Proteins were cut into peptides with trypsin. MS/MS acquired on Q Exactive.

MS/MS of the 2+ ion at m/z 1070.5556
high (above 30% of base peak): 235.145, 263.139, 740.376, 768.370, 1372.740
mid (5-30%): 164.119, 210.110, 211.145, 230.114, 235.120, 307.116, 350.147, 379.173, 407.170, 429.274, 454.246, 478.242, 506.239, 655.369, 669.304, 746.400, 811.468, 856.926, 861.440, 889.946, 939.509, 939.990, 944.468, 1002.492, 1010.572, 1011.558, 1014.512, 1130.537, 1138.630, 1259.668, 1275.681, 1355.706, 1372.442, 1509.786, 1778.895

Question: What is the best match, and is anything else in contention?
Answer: VYVGPDHPHQAQRPEPISL
Est. probability: 99%

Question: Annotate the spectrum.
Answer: 211.15 PI internal; 235.12 HP internal; 235.15 a2; 263.14 b2; 350.15 PDH internal; 407.17 GPDH internal; 429.27 y4; 655.37 y6; 740.38 a7; 746.40 y13-H2O²⁺; 768.37 b7; 811.47 y7; 861.44 y15²⁺; 889.95 y16²⁺; 939.51 y8; 1002.49 b9; 1010.57 y9; 1130.54 b10; 1138.63 y10; 1275.68 y11; 1355.71 y12-NH3; 1372.74 y12; 1509.79 y13; 1778.90 y16

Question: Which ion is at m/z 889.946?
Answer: m/z 889.946 = y16²⁺; the last 16 residues (GPDHPHQAQRPEPISL), charge 2+.

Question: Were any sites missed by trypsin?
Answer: Missed cleavages: none.

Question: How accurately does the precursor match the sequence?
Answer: The theoretical m/z is 1070.5503, which gives an error of +4.9 ppm.